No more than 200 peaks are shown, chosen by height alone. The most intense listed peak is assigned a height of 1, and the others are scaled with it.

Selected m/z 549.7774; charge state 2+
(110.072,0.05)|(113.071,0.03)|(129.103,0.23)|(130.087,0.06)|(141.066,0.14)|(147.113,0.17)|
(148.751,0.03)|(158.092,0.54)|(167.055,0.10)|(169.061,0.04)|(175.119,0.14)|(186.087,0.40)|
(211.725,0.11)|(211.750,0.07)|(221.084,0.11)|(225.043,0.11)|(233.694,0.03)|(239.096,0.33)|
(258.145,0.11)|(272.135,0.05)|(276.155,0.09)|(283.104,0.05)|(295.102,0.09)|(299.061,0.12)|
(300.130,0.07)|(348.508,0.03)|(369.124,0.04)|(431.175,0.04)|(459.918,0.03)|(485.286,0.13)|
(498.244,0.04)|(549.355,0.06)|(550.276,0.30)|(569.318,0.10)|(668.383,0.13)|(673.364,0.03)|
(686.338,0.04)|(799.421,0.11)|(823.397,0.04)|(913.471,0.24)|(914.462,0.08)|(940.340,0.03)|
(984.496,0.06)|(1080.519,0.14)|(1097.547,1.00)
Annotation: 147.113 is y1, 276.155 is y2, 569.318 is y4, 668.383 is y5, 799.421 is y6, 913.471 is y7, 984.496 is y8, 186.087 is b2, 300.130 is b3, 431.175 is b4, 686.338 is b6, 823.397 is b7, 129.103 is y1-H2O, 130.087 is y1-NH3, 258.145 is y2-H2O, 169.061 is b2-NH3, 283.104 is b3-NH3, 158.092 is a2, 272.135 is a3, 110.072 is Imm-H
Peptide matches:
1. NANMVRHEK | 99%
Elemental formula: C44H75N17O14S
Precursor error: +0.2 ppm
Share of listed intensity explained: 44%
Cleavages seen: 8 of 8
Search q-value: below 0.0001
Source protein: Small ribosomal subunit protein uS8 (rpsH, P12879)
Position in protein: 16-24
Organism: Bacillus subtilis
Precursor neutral mass: 1097.540 Da

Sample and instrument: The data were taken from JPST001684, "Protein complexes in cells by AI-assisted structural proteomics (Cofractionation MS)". The sample was sourced from Bacillus subtilis subsp. subtilis str. 168. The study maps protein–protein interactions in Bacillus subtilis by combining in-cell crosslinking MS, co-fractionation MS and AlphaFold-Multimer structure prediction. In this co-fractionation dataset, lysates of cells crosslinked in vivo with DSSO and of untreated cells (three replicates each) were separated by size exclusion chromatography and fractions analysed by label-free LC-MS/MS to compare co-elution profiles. Sample details: strain: 168. Cleaved with trypsin. Mass spectrometer used: Q Exactive.